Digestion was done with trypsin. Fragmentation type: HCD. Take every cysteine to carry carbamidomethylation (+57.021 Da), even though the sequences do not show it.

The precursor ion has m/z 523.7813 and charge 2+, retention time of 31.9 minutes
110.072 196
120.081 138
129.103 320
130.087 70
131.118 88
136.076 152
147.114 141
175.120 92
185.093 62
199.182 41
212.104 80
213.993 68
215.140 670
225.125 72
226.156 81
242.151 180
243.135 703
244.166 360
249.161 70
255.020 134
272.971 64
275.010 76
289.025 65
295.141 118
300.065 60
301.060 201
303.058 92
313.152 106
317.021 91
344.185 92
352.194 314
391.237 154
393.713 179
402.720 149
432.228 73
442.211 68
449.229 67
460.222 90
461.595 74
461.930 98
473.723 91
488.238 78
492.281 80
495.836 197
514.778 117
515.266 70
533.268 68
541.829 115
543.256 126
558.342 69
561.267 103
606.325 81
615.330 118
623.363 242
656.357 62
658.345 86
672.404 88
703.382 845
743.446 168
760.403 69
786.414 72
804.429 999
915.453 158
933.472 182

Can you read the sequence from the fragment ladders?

Charge 2+ and m/z 523.7813 put the neutral mass of the precursor at 1045.548 Da.

y series (read from the C-terminus; start 19.018, water plus a proton):
y1 147.114: +128.096 = K
y2 244.166: +97.052 = P
y3 391.237: +147.071 = F
y4 492.281: +101.044 = T
y5 606.325: +114.044 = N
y6 703.382: +97.057 = P
y7 804.429: +101.047 = T
y8 933.472: +129.043 = perhaps E
Last y ion to MH+: 113.08 = L/I

b-ion ladder, read starting at the N-terminus, from a single proton (1.007):
b2 243.135: +242.128 = a gap that fits E + L/I, or K + N (order open)
b3 344.185: +101.050 = T

Partial sequence: L<129.043>TPNTFPK. I and L are not distinguished.

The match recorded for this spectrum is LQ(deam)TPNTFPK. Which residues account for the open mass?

129.043 = Q(deam) (calculated 129.043)
The peptide's calculated mass is 1045.544 Da.

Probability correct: 99%
Peak identities: 120.081 = immonium F, 129.103 = y1-H2O, 130.087 = y1-NH3, 147.114 = y1, 212.104 = int(PN), 215.140 = a2, 225.125 = b2-H2O, 226.156 = y2-H2O, 243.135 = b2, 244.166 = y2, 295.141 = int(TPN-H2O), 313.152 = int(TPN), 344.185 = b3, 352.194 = y6^2, 391.237 = y3, 393.713 = y7-H2O^2, 402.720 = y7^2, 460.222 = int(PNTF), 492.281 = y4, 514.778 = prec-H2O^2, 515.266 = prec-NH3^2, 606.325 = y5, 703.382 = y6, 786.414 = y7-H2O, 804.429 = y7, 915.453 = y8-H2O, 933.472 = y8